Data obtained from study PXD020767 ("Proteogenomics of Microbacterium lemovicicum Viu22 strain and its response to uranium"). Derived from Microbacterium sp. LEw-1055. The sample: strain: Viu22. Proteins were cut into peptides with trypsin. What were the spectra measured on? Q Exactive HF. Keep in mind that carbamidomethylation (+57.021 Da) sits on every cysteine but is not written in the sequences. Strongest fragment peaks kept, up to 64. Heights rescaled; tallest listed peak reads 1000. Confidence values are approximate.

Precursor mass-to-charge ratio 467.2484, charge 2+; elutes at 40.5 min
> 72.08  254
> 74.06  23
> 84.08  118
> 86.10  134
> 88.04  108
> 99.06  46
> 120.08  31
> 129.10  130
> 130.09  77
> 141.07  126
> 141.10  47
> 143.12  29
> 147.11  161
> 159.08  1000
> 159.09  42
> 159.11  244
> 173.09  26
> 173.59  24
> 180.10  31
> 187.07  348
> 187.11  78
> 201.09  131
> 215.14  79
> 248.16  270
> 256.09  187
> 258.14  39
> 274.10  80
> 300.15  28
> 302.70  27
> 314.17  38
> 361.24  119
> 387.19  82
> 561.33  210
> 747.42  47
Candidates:
1. DASVAELTK - firm
Modifications: none
Formula: C39H68N10O16
Calculated mass: 932.4815 Da
Precursor error: +0.8 ppm
Explained intensity: 91%
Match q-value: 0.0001
Measured neutral mass: 932.482 Da
Order not fixed by the main ion series: D1-A2, A5-E6
Annotation: y1 147.11, y2 248.16, y3 361.24, y5 561.33, y7 747.42, b2 187.07, b3 274.10, y1-H2O 129.10, y1-NH3 130.09, b3-H2O 256.09, a1 88.04, a2 159.08, int(SV-CO) 159.11, int(AE-CO) 173.09, int(SV) 187.11, int(AE) 201.09, int(LT) 215.14, int(ASV) 258.14, int(VAE) 300.15, int(AEL) 314.17, int(SVAE) 387.19, immonium V 72.08, immonium T 74.06, immonium K-NH3 84.08, immonium L/I 86.10